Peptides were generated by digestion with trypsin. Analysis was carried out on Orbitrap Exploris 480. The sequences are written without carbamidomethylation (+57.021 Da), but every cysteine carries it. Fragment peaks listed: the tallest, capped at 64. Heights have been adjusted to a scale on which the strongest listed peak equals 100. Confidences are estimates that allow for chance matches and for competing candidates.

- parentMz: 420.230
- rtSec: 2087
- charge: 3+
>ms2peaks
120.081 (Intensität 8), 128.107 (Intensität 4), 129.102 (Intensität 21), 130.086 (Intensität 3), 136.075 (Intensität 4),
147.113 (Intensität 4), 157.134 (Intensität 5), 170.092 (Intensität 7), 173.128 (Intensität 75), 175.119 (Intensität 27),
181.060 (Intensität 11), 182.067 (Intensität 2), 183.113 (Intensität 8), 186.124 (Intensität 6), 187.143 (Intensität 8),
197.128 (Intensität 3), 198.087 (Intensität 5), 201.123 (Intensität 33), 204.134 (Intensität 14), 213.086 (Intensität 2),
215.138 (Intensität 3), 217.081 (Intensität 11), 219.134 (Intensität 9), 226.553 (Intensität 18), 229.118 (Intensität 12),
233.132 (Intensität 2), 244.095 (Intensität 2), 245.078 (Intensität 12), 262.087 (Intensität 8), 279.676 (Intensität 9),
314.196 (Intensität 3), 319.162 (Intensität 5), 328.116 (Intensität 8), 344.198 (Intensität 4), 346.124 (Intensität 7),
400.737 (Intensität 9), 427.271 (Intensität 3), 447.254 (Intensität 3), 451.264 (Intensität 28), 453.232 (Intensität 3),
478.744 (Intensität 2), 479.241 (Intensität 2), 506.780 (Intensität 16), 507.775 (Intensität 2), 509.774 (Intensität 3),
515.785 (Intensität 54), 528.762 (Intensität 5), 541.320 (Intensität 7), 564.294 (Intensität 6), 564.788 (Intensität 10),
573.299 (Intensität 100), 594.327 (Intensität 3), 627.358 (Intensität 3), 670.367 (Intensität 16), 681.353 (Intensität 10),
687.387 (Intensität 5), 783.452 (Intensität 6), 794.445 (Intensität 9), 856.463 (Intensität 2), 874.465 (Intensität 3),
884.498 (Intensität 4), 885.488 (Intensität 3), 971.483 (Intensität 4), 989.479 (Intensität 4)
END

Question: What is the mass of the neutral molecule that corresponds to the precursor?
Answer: Evaluating 3 × (m/z − 1.00728) gives 1257.668 Da.

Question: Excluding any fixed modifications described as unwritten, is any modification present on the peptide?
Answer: Nope.

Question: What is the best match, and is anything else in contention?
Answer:
1. IDETIENLRR | 0.99

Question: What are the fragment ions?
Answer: 175.119 y1, 187.143 int. TI-CO, 197.128 int. TI-H2O, 201.123 a2, 215.138 int. TI, 217.081 int. DE-CO, 229.118 b2, 245.078 int. DE, 279.676 y4 2+, 314.196 y2-NH3, 344.198 y5 2+, 346.124 int. DET, 400.737 y6 2+, 451.264 y7 2+, 506.780 y8-H2O 2+, 515.785 y8 2+, 541.320 y4-NH3, 564.294 y9-H2O 2+, 564.788 y9-NH3 2+, 573.299 y9 2+, 670.367 y5-NH3, 687.387 y5, 783.452 y6-NH3, 884.498 y7-NH3
Another precursor seems to contribute: SLNM[+15.9949]LSFKDGK/3 at m/z 419.22, with 147.113 y1, 204.134 y2, 319.162 y3, 447.254 y4, 594.327 y5, 681.353 y6